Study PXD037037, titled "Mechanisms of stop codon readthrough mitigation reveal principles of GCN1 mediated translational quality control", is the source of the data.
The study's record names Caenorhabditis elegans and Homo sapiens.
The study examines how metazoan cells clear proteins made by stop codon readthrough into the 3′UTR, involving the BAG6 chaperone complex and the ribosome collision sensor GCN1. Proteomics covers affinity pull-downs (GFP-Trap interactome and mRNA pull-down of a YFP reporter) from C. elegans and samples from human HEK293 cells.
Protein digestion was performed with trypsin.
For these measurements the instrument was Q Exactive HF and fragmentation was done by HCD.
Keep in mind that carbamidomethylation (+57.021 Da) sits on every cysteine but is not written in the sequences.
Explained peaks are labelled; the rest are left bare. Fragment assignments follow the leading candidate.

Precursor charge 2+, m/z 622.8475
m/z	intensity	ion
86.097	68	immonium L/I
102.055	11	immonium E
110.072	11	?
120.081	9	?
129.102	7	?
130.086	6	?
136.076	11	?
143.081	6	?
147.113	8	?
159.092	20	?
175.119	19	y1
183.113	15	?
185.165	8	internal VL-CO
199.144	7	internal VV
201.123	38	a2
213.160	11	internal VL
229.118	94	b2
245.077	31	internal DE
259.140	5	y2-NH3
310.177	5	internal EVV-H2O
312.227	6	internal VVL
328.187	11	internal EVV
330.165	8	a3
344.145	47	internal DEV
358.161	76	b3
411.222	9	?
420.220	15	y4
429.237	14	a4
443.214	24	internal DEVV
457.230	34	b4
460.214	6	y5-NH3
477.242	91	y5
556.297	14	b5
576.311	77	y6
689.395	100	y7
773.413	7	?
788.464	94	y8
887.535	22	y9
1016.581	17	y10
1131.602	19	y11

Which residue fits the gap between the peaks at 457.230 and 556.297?
A residue mass of 99.068, that of valine (V), matches the observed gap of 99.067.

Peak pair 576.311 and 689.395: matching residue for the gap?
That is a gap of 113.084, so it matches leucine or isoleucine (L/I) (residue mass 113.084).

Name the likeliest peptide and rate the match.
IDEVVLVGGSTR
Confidence: 0.99
Alternatives: none close

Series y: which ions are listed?
y1, y4, y5, y6, y7, y8, y9, y10 and y11.

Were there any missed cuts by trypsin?
The peptide contains none.